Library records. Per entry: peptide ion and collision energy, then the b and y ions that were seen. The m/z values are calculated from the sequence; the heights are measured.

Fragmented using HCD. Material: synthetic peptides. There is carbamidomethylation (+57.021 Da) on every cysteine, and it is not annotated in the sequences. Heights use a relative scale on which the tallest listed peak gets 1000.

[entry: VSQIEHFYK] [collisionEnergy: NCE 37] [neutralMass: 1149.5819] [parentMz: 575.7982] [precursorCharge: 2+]
|| Ion m/z || Abundance || Annotation ||
|| 147.113 || 933 || y1 ||
|| 187.108 || 392 || b2 ||
|| 297.655 || 49 || y4²⁺ ||
|| 310.176 || 785 || y2 ||
|| 315.166 || 141 || b3 ||
|| 362.177 || 102 || y5²⁺ ||
|| 418.719 || 53 || y6²⁺ ||
|| 421.214 || 19 || b7²⁺ ||
|| 428.250 || 43 || b4 ||
|| 457.245 || 903 || y3 ||
|| 502.745 || 19 || b8²⁺ ||
|| 526.264 || 164 || y8²⁺ ||
|| 557.293 || 24 || b5 ||
|| 594.303 || 1000 || y4 ||
|| 694.352 || 115 || b6 ||
|| 723.346 || 722 || y5 ||
|| 836.430 || 738 || y6 ||
|| 841.420 || 47 || b7 ||
|| 964.489 || 105 || y7 ||
|| 1051.521 || 361 || y8 ||

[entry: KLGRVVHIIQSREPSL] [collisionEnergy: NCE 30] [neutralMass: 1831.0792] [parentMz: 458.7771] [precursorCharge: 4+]
|| Ion m/z || Abundance || Annotation ||
|| 110.071 || 204 || immonium H ||
|| 132.102 || 1000 || y1 ||
|| 219.134 || 73 || y2 ||
|| 395.756 || 570 || b7²⁺ ||
|| 452.298 || 706 || b8²⁺ ||
|| 463.293 || 58 || b12³⁺ ||
|| 465.256 || 57 || y8²⁺ ||
|| 506.307 || 241 || b13³⁺ ||
|| 508.840 || 182 || b9²⁺ ||
|| 530.974 || 216 || y14³⁺ ||
|| 538.658 || 150 || b14³⁺ ||
|| 567.669 || 762 || b15³⁺ ||
|| 568.669 || 123 || y15³⁺ ||
|| 688.362 || 233 || y6 ||
|| 790.505 || 89 || b7 ||
|| 816.421 || 388 || y7 ||
|| 929.505 || 57 || y8 ||

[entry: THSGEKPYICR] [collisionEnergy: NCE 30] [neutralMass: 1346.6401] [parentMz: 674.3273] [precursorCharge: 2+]
|| Ion m/z || Abundance || Annotation ||
|| 175.119 || 100 || y1 ||
|| 239.114 || 920 || b2 ||
|| 326.146 || 155 || b3 ||
|| 512.210 || 144 || b5 ||
|| 555.274 || 352 || y9²⁺ ||
|| 623.803 || 413 || y10²⁺ ||
|| 640.305 || 112 || b6 ||
|| 708.350 || 575 || y5 ||
|| 836.445 || 238 || y6 ||
|| 965.487 || 56 || y7 ||
|| 1022.509 || 372 || y8 ||
|| 1109.541 || 1000 || y9 ||

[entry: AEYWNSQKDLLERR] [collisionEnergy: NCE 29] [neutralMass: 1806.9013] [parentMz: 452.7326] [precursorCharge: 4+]
|| Ion m/z || Abundance || Annotation ||
|| 166.114 || 85 || y2²⁺ ||
|| 175.119 || 67 || y1 ||
|| 201.087 || 326 || b2 ||
|| 230.635 || 3 || y3²⁺ ||
|| 287.177 || 7 || y4²⁺ ||
|| 331.220 || 48 || y2 ||
|| 343.719 || 254 || y5²⁺ ||
|| 364.150 || 9 || b3 ||
|| 382.219 || 30 || y9³⁺ ||
|| 401.233 || 41 || y6²⁺ ||
|| 420.234 || 116 || y10³⁺ ||
|| 460.263 || 10 || y3 ||
|| 465.280 || 54 || y7²⁺ ||
|| 482.260 || 319 || y11³⁺ ||
|| 529.309 || 58 || y8²⁺ ||
|| 536.615 || 702 || y12³⁺ ||
|| 572.825 || 301 || y9²⁺ ||
|| 579.629 || 47 || y13³⁺ ||
|| 629.847 || 1000 || y10²⁺ ||
|| 686.431 || 31 || y5 ||
|| 722.886 || 354 || y11²⁺ ||
|| 801.458 || 4 || y6 ||
|| 804.418 || 9 || y12²⁺ ||